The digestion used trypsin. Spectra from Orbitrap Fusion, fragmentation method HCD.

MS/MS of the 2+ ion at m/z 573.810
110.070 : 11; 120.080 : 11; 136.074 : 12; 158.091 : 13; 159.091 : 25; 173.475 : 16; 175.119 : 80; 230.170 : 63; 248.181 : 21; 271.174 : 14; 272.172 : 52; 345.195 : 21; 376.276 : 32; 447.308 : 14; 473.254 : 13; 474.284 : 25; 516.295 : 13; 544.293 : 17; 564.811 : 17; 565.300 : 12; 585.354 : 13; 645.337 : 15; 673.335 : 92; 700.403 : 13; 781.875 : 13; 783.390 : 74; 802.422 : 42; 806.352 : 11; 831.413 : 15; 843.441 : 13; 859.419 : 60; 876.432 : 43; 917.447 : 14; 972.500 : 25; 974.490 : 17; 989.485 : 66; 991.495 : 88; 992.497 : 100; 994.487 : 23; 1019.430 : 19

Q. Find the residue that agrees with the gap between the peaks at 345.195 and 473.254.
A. The step is 128.059; glutamine (Q) has residue mass 128.059 and matches it.

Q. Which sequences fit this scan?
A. (+229.16)-DQAEWLR (98%)

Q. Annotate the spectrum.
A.
y1 175.119
y3 474.284
y6 802.422
b1 345.195
b2 473.254
b3 544.293
b4 673.335
b5 859.419
b6 972.500
y1-17 158.091
y2-17 271.174
a3 516.295
a4 645.337
parent-17^2 565.300
immonium W 159.091
whole tag 230.170

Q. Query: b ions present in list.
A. b1, b2, b3, b4, b5 and b6.